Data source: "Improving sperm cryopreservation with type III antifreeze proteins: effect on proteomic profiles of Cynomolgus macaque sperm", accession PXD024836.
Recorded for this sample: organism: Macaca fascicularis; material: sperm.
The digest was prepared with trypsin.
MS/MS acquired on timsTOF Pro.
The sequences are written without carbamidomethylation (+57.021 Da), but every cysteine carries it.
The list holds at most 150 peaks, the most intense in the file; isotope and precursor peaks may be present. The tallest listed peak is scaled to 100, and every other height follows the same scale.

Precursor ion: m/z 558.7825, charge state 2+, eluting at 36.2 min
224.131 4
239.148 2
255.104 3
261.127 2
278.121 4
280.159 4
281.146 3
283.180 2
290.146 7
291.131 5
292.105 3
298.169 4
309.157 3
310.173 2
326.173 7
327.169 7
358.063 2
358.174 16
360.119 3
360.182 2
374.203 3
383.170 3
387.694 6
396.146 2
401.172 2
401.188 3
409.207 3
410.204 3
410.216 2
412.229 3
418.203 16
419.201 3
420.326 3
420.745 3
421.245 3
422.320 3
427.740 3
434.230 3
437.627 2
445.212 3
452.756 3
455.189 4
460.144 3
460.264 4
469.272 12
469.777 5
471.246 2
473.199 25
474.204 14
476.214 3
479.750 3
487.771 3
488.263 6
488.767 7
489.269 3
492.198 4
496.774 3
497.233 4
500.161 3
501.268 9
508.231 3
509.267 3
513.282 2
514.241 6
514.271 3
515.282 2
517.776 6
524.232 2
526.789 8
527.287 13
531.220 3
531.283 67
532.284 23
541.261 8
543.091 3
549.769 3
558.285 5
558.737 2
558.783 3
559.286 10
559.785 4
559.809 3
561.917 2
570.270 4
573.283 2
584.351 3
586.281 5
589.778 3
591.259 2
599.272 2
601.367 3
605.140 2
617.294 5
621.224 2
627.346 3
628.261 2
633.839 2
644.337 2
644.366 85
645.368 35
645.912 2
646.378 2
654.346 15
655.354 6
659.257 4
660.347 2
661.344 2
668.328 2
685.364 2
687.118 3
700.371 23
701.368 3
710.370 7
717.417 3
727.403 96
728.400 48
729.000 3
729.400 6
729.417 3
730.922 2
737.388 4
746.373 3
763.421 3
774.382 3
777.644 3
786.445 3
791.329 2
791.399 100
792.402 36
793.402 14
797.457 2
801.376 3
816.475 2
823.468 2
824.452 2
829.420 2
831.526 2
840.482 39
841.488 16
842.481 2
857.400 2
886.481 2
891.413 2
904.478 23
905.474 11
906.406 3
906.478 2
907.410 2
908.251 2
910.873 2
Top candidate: DPIM(+15.99)ILQDR
Conf.: confident
Alternatives: none close
Modifications: oxidation on M4; Formula: C47H81N13O16S; Matched intensity: 67%; Cleavages seen: 7 of 8; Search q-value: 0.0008; Measured neutral mass: 1115.550 Da
Fragment assignments:
261.127,internal-IM(+15.99)
290.146,y2
298.169,a3
326.173,b3
358.174,internal-PIM(+15.99)
387.694,y6-NH3^2+
401.172,y3-NH3
418.203,y3
420.745,y7-CH4SO^2+
421.245,y7-CH4SO^2+ 13C
452.756,y7^2+
455.189,b4-H2O
469.272,y8-CH4SO^2+
469.777,y8-CH4SO^2+ 13C
473.199,b4
474.204,b4 13C
501.268,y8^2+
513.282,y4-H2O
514.271,y4-NH3
526.789,prec-CH4SO^2+
531.283,y4
532.284,y4 13C
549.769,prec-H2O^2+
558.783,prec^2+
586.281,b5
627.346,y5-NH3
644.366,y5
645.368,y5 13C
727.403,y6-CH4SO
728.400,y6-CH4SO 13C
729.400,y6-CH4SO 13C2
774.382,y6-NH3
791.399,y6
792.402,y6 13C
793.402,y6 13C2
840.482,y7-CH4SO
841.488,y7-CH4SO 13C
886.481,y7-H2O
904.478,y7
905.474,y7 13C
906.478,y7 13C2